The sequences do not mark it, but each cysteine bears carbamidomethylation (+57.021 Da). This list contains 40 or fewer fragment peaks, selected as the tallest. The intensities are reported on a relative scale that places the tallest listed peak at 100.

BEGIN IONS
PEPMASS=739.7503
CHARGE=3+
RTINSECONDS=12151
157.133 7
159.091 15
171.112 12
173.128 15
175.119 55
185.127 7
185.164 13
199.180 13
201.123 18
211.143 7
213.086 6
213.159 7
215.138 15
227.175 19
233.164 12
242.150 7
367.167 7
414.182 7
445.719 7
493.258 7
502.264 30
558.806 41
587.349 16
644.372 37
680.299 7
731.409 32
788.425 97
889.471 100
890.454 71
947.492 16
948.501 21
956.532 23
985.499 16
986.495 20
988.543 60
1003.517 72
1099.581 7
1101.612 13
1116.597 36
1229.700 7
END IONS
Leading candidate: QTHPDTPLILLVTGSGGLLER (90%)
Formula: C98H165N27O31; Monoisotopic mass: 2216.2165 Da; Intensity explained: 80%; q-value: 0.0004; Residues whose order the peaks leave open: Q1-H3, P4-T6, P7-L8, G17-E20
Fragment assignments: 889.47 -> y9, 788.43 -> y8, 1003.52 -> b9, 988.54 -> y10, 175.12 -> y1, 558.81 -> b10²⁺, 644.37 -> y6, 1116.60 -> b10, 731.41 -> y7, 502.26 -> b9²⁺, 986.50 -> b9-NH3, 227.18 -> internal LI, 201.12 -> internal VT, 985.50 -> b9-H2O, 587.35 -> y5, 173.13 -> internal VT-CO, 199.18 -> internal LI-CO, 1101.61 -> y11, 185.16 -> internal LV-CO, 171.11 -> internal GL, 445.72 -> b8²⁺, 1099.58 -> b10-NH3, 493.26 -> b9-H2O²⁺, 367.17 -> b3, 680.30 -> b6, 211.14 -> internal PL, 1229.70 -> b11, 213.16 -> internal LV, 213.09 -> b2-NH3

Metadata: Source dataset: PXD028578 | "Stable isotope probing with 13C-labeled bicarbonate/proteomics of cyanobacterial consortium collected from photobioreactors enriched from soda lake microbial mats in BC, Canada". Origin (species): Phormidium sp. OSCR. Sample details: material: cell pellet; treatment: 13C-bicarbonate (2% 13C); setting: stirred photobioreactor, 16:8 h light:dark. Peptides were produced with trypsin as the protease. The fragmentation method was HCD, and the measurements were made on Q Exactive.